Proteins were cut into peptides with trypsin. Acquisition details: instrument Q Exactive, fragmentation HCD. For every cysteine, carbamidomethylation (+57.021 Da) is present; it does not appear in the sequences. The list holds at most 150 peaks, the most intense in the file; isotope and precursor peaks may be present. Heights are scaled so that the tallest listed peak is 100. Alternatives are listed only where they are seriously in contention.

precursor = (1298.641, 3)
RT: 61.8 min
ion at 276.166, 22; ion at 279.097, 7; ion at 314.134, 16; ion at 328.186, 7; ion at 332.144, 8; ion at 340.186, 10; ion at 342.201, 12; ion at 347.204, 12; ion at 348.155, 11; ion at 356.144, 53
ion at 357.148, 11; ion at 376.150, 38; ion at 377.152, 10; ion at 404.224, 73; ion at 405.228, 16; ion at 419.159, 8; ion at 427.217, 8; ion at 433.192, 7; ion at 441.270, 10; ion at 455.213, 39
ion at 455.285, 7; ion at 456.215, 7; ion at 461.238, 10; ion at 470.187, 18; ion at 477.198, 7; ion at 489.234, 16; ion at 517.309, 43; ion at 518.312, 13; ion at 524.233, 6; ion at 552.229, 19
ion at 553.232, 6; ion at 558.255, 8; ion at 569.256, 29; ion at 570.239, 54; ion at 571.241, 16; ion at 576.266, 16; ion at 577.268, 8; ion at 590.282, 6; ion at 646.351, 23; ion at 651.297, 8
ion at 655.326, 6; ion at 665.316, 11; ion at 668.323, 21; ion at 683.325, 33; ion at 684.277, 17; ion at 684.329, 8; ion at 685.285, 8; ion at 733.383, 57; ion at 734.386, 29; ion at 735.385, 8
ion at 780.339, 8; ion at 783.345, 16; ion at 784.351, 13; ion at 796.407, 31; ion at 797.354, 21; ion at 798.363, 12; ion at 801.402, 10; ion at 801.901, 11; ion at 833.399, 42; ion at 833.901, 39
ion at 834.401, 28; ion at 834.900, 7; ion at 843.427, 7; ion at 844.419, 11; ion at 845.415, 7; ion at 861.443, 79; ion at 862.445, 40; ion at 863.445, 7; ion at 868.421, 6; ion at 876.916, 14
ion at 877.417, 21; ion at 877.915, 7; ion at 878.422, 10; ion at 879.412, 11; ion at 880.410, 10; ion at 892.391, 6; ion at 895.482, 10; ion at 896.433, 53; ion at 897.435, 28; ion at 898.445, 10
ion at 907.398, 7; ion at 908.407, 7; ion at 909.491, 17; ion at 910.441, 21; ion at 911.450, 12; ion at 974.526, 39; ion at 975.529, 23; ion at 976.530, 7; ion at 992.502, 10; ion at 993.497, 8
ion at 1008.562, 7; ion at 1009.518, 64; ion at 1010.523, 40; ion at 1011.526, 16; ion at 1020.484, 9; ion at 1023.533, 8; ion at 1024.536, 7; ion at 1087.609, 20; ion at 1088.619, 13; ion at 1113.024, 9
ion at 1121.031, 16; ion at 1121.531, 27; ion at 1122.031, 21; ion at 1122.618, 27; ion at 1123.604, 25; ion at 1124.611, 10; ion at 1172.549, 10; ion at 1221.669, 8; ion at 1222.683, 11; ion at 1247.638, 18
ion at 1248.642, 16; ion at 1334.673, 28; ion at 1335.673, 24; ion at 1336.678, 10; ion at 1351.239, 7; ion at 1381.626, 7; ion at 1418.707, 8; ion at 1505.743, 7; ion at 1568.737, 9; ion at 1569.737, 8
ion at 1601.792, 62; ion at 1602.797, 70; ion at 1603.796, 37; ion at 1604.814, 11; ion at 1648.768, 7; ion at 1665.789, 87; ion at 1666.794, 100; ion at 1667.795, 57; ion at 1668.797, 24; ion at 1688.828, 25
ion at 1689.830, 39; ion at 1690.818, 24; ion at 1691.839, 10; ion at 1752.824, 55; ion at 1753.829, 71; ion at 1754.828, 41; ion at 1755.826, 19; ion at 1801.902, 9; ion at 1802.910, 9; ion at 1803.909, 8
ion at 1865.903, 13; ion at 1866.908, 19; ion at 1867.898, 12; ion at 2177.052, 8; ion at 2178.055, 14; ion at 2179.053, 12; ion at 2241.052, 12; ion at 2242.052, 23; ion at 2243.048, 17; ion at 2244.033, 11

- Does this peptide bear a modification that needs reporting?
  Yes. Modification(s): oxidation on M23.

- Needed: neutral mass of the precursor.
  Neutral mass = 3 × (m/z − 1.00728) = 3892.901 Da.

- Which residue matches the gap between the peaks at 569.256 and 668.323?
  The gap comes to 99.067. The residue that fits is valine (V), residue mass 99.068.

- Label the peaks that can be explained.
  y2 (276.166), y3 (347.204), y4 (404.224), y5 (517.309), y6 (646.351), y7 (733.383), y8 (861.443), y9 (974.526), y10 (1087.609), y11 (1247.638), y12 (1334.673), y14 (1568.737), y15 (1665.789), y15 2+ (833.399), y16 (1752.824), y16 2+ (876.916), y20 (2241.052), y20 2+ (1121.031), b5 (569.256), b6 (668.323), b7 (783.345), b8 (896.433), b9 (1009.518), b11 (1221.669), y8-H2O (843.427), y8-NH3 (844.419), y15-CH4SO (1601.792), y15-NH3 (1648.768), y15-CH4SO 2+ (801.402), y16-CH4SO (1688.828), y17-CH4SO (1801.902), y20-CH4SO (2177.052), b5-NH3 (552.229), b6-NH3 (651.297), b8-NH3 (879.412), int. DY (279.097), int. TPD (314.134), int. VDL (328.186), int. TTE (332.144), int. DLI (342.201), int. PEE (356.144), int. PDY (376.150), int. SPSM[Oxidation] (419.159), int. TTET (433.192), int. VDLI (441.270), int. PEEV (455.213), int. DLII (455.285), int. YLSP (461.238), int. NPEE (470.187), int. TPDY (477.198), int. PDYL (489.234), int. PEEVD (570.239), int. PDYLS (576.266), int. PEEVDL (683.325), int. PEE isotope (357.148), int. PDY isotope (377.152), y4 isotope (405.228), int. PEEV isotope (456.215), y5 isotope (518.312), b5-NH3 isotope (553.232), int. PEEVD isotope (571.241), int. PDYLS isotope (577.268), int. PEEVDL isotope (684.329), y7 isotope (734.386), y7 2nd isotope (735.385), b7 isotope (784.351), y15-CH4SO 2+ isotope (801.901), y15 2+ isotope (833.901), y15 2+ 2nd isotope (834.401), y15 2+ 3rd isotope (834.900), y8-NH3 isotope (845.415), y8 isotope (862.445), y8 2nd isotope (863.445), y16 2+ isotope (877.417), y16 2+ 2nd isotope (877.915), y16 2+ 3rd isotope (878.422), b8-NH3 isotope (880.410), b8 isotope (897.435), b8 2nd isotope (898.445), y9 isotope (975.529), y9 2nd isotope (976.530), b9 isotope (1010.523), b9 2nd isotope (1011.526), y10 isotope (1088.619), y20 2+ isotope (1121.531), y20 2+ 2nd isotope (1122.031), b11 isotope (1222.683), y11 isotope (1248.642), y12 isotope (1335.673), y12 2nd isotope (1336.678), y14 isotope (1569.737), y15-CH4SO isotope (1602.797), y15-CH4SO 2nd isotope (1603.796), y15 isotope (1666.794), y15 2nd isotope (1667.795), y15 3rd isotope (1668.797), y16-CH4SO isotope (1689.830), y16 isotope (1753.829), y16 2nd isotope (1754.828), y16 3rd isotope (1755.826), y17-CH4SO isotope (1802.910), y17-CH4SO 2nd isotope (1803.909), y20-CH4SO isotope (2178.055), y20-CH4SO 2nd isotope (2179.053), y20 isotope (2242.052), y20 2nd isotope (2243.048), y20 3rd isotope (2244.033)

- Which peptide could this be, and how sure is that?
  VNPEEVDLIIVTTETPDYLSPSM[Oxidation]SCLIQSEIGATR (very high, 99%)